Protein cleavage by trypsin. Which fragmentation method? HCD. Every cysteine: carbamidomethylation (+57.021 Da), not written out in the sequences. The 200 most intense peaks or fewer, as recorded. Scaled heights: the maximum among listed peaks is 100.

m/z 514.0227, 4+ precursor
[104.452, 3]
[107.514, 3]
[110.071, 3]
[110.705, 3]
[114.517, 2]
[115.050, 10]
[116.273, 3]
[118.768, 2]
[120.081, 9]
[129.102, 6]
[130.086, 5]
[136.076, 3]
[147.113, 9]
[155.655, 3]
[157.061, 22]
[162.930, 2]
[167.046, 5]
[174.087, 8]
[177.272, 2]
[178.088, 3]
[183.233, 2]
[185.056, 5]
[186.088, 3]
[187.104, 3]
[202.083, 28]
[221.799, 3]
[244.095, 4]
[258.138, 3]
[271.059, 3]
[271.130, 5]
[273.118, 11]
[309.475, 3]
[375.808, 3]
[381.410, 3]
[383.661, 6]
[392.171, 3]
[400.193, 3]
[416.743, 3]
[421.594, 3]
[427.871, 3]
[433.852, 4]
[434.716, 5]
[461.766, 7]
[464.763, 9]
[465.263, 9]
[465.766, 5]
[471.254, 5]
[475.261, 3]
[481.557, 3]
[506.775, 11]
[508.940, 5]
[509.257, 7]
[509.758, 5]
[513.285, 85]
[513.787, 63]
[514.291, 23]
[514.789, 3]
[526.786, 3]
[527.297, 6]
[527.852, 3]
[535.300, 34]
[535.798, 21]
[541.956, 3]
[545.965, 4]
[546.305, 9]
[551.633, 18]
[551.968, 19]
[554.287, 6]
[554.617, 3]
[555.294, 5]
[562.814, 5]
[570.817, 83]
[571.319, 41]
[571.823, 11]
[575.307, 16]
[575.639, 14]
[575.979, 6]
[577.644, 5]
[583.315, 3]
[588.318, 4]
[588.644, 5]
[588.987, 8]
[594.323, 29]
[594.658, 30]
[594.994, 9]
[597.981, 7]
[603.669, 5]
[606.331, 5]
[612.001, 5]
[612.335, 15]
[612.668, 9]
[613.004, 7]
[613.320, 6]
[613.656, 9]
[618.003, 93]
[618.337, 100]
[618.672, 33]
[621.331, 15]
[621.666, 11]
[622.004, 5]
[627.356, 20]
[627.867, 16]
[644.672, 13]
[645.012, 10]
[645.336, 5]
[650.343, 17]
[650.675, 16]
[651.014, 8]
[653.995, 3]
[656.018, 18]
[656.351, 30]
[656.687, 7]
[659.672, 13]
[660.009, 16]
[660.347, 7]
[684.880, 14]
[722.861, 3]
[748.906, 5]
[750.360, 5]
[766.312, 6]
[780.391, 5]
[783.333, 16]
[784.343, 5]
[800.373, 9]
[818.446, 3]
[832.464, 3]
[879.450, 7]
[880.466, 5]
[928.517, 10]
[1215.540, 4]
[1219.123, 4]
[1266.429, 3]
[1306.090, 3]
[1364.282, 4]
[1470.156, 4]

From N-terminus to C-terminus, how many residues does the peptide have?
17 residues long.

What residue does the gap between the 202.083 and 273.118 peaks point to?
Here the gap is 71.035, a match for alanine (A) with its residue mass of 71.037.

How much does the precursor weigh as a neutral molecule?
A neutral mass of 2052.062 Da follows from (m/z − 1.00728) × 4.

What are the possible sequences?
#1 SNAQRQDIAFAYQRRTK, 99%

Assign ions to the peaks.
y15+++ M+1 (618.337); y15+++ (618.003); y9++ (570.817); y9++ M+1 (571.319); y8++ (535.300); y15+++ M+2 (618.672); y16+++ M+1 (656.351); y14+++ M+1 (594.658); y14+++ (594.323); b2 (202.083); y8++ M+1 (535.798); y10++ (627.356); y13+++ M+1 (551.968); y16+++ (656.018); y13+++ (551.633); b7-NH3 (783.333); y11++ (684.880); b3 (273.118); y9++ M+2 (571.823); b7 (800.373); y1 (147.113); F immonium (120.081); y14+++ M+2 (594.994); a2 (174.087); y16+++ M+2 (656.687); y7++ (461.766); y1-H2O (129.102); b7-NH3 M+1 (784.343); b2-NH3 (185.056); y12++ (748.906); y1-NH3 (130.086); internal-QD (244.095); y13-NH3++ (818.446); internal-NA (186.088); b7-NH3++ (392.171); y8-NH3++ (526.786); internal-RQD (400.193); Y immonium (136.076)